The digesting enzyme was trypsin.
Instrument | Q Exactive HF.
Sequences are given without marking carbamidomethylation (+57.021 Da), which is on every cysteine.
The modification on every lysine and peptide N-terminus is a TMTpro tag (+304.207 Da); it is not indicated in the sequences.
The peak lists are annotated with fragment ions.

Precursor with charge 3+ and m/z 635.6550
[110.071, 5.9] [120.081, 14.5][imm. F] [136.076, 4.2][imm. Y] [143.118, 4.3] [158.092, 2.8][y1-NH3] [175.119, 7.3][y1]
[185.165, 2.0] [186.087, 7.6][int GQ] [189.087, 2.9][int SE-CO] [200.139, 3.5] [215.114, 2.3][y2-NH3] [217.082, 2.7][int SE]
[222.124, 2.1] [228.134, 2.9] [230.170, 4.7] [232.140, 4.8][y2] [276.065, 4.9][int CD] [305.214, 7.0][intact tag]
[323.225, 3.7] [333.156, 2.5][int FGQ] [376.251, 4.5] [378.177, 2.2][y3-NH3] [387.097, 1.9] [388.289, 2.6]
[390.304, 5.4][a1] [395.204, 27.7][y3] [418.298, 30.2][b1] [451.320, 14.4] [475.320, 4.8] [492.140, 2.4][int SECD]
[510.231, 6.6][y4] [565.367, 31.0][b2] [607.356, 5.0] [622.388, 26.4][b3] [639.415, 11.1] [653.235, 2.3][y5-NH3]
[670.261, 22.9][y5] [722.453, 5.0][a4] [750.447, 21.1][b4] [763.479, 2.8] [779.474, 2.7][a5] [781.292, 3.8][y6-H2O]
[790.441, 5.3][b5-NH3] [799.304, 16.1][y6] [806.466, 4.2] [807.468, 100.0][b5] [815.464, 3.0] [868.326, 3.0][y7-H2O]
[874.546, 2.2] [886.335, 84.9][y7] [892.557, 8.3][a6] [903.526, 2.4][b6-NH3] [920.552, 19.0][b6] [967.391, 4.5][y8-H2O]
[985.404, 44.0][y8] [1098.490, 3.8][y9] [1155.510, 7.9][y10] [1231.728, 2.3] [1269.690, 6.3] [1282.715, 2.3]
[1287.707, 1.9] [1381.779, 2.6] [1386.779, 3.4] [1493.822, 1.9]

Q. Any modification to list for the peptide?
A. No modification to report.

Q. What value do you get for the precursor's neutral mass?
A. (m/z − 1.00728) × 3 = 1903.943 Da.

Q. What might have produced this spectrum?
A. LFGQGLVSECDYGR
Certainty: confident
Could also be: none

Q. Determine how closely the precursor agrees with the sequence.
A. m/z (calc) = 635.6547; error = +0.5 ppm.

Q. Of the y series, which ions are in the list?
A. y1, y2, y3, y4, y5, y6, y7, y8, y9 and y10.

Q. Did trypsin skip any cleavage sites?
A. No missed sites.

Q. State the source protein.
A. Cytochrome P450, family 46, subfamily a, polypeptide 1 (Cyp46a1, A0ABK0LFA2), residues 120 to 133 (not unique: other genes encoding it, 1).